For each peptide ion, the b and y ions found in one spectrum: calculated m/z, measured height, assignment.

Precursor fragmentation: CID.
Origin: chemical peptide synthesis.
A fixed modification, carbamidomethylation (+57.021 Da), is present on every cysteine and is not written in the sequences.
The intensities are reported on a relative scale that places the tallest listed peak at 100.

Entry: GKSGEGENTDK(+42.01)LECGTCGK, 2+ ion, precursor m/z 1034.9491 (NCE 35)
330.177 2% (b4)
364.165 9% (y3)
430.691 1% (b9++)
459.220 9% (b5)
465.213 2% (y4)
516.241 5% (b6)
522.234 25% (y5)
547.752 3% (y9++)
573.257 2% (b11++)
645.284 15% (b7)
682.265 69% (y6)
759.327 10% (b8)
777.332 4% (y13++)
805.843 7% (y14++)
811.307 54% (y7)
853.370 5% (b16++)
860.374 8% (b9)
870.364 4% (y15++)
898.875 7% (y16++)
924.391 54% (y8)
933.386 27% (b17++)
942.391 30% (y17++)
961.896 2% (b18++)
975.401 70% (b10)
1006.438 4% (y18++)
1094.497 100% (y9)
1145.507 24% (b11)
1209.524 27% (y10)
1258.591 37% (b12)
1310.572 31% (y11)
1387.634 53% (b13)
1424.615 42% (y12)
1547.664 12% (b14)
1553.657 9% (y13)
1604.686 3% (b15)
1610.678 30% (y14)
1705.733 9% (b16)
1739.721 2% (y15)
1796.743 4% (y16)
1865.764 1% (b17)
1883.775 2% (y17)
1922.786 2% (b18)

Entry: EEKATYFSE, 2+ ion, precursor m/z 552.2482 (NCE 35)
229.616 2% (b4++)
235.092 100% (y2)
259.092 4% (b2)
361.671 2% (b6++)
382.161 69% (y3)
387.187 6% (b3)
423.206 5% (y7++)
435.206 5% (b7++)
458.225 10% (b4)
478.722 11% (b8++)
487.727 12% (y8++)
545.224 30% (y4)
559.272 5% (b5)
646.272 15% (y5)
717.309 10% (y6)
722.336 10% (b6)
845.404 9% (y7)
869.404 22% (b7)
956.436 9% (b8)
974.447 3% (y8)

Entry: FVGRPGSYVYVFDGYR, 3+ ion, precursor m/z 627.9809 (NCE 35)
247.144 3% (b2)
329.153 2% (y5++)
338.182 2% (y2)
378.687 6% (y6++)
395.204 12% (y3)
432.722 8% (b8++)
460.267 18% (b4)
482.256 55% (b9++)
509.753 3% (y8++)
510.231 20% (y4)
563.788 40% (b10++)
591.285 3% (y9++)
613.322 100% (b11++)
614.341 18% (b6)
657.299 79% (y5)
686.856 24% (b12++)
711.838 1% (y12++)
744.370 19% (b13++)
756.367 29% (y6)
772.880 4% (b14++)
818.399 46% (y14++)
854.412 4% (b15++)
864.436 6% (b8)
867.934 1% (y15++)
919.431 30% (y7)
963.505 16% (b9)
1018.499 1% (y8)
1126.568 7% (b10)
1225.636 1% (b11)

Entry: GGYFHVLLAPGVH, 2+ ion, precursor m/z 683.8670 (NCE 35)
278.114 7% (b3)
312.167 4% (y3)
403.250 2% (y8++)
409.219 93% (y4)
425.182 2% (b4)
471.780 26% (y9++)
480.257 64% (y5)
528.287 4% (b10++)
545.314 13% (y10++)
556.798 3% (b11++)
562.241 86% (b5)
593.341 39% (y6)
606.332 48% (b12++)
626.846 20% (y11++)
655.356 6% (y12++)
661.309 98% (b6)
706.425 52% (y7)
774.393 37% (b7)
805.493 23% (y8)
887.477 52% (b8)
942.552 16% (y9)
958.515 100% (b9)
1112.589 4% (b11)
1211.657 28% (b12)

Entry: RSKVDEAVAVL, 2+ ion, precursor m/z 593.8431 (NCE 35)
231.170 3% (y2)
293.669 2% (b5++)
302.207 1% (y3)
372.235 2% (b3)
393.709 5% (b7++)
443.243 20% (b8++)
471.304 9% (b4)
472.313 2% (y5)
478.762 88% (b9++)
515.793 2% (y10++)
528.296 100% (b10++)
586.331 7% (b5)
715.373 4% (b6)
716.383 2% (y7)
786.410 7% (b7)
885.479 18% (b8)
956.516 23% (b9)
1030.578 2% (y10)

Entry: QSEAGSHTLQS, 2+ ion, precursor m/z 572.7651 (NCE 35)
216.098 16% (b2)
234.108 14% (y2)
345.140 6% (b3)
347.193 2% (y3)
399.672 12% (b8++)
400.698 2% (y8++)
416.178 5% (b4)
448.240 8% (y4)
456.215 16% (b9++)
465.220 9% (y9++)
520.244 100% (b10++)
560.231 1% (b6)
585.299 4% (y5)
672.331 4% (y6)
697.290 4% (b7)
729.353 15% (y7)
798.338 3% (b8)
800.390 14% (y8)
911.422 24% (b9)
929.432 5% (y9)
1016.464 1% (y10)

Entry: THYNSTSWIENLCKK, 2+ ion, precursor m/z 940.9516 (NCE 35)
396.170 3% (b7++)
402.177 25% (b3)
435.238 22% (y3)
489.209 1% (b8++)
516.220 12% (b4)
548.323 10% (y4)
589.305 7% (y9++)
603.252 8% (b5)
639.829 3% (y10++)
662.365 29% (y5)
667.294 15% (b11++)
683.345 15% (y11++)
704.300 12% (b6)
723.836 29% (b12++)
740.367 12% (y12++)
791.332 44% (b7)
803.851 15% (b13++)
821.898 100% (y13++)
867.899 16% (b14++)
890.428 32% (y14++)
904.492 52% (y7)
977.411 18% (b8)
1090.495 67% (b9)
1177.603 37% (y9)
1219.538 33% (b10)
1278.651 21% (y10)
1333.581 19% (b11)
1365.683 34% (y11)
1446.665 27% (b12)
1479.726 41% (y12)
1606.695 12% (b13)
1642.789 51% (y13)
1734.790 8% (b14)

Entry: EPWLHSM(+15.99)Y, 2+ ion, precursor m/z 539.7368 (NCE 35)
182.081 80% (y1)
329.117 19% (y2)
413.182 5% (b3)
416.149 22% (y3)
426.689 51% (y6++)
449.200 100% (b7++)
475.215 5% (y7++)
526.266 3% (b4)
553.208 75% (y4)
663.325 3% (b5)
666.292 44% (y5)
750.357 2% (b6)
852.371 15% (y6)
897.392 14% (b7)

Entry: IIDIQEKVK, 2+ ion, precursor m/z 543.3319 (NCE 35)
227.175 12% (b2)
246.181 3% (y2)
342.202 16% (b3)
372.734 3% (y6++)
374.276 9% (y3)
430.248 34% (y7++)
455.286 3% (b4)
486.790 34% (y8++)
503.319 8% (y4)
583.345 2% (b5)
631.377 19% (y5)
712.388 6% (b6)
744.461 18% (y6)
840.483 3% (b7)
859.488 100% (y7)
939.551 15% (b8)
972.572 4% (y8)

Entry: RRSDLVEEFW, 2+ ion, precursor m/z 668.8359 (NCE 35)
205.097 21% (y1)
313.210 15% (b2)
314.680 8% (b5++)
352.166 23% (y2)
364.214 22% (b6++)
400.242 5% (b3)
428.735 72% (b7++)
481.208 12% (y3)
493.257 100% (b8++)
515.268 38% (b4)
566.791 95% (b9++)
590.785 9% (y9++)
610.251 19% (y4)
628.353 21% (b5)
709.319 6% (y5)
727.421 5% (b6)
822.403 14% (y6)
856.464 8% (b7)
985.506 5% (b8)
1024.462 1% (y8)
1132.575 19% (b9)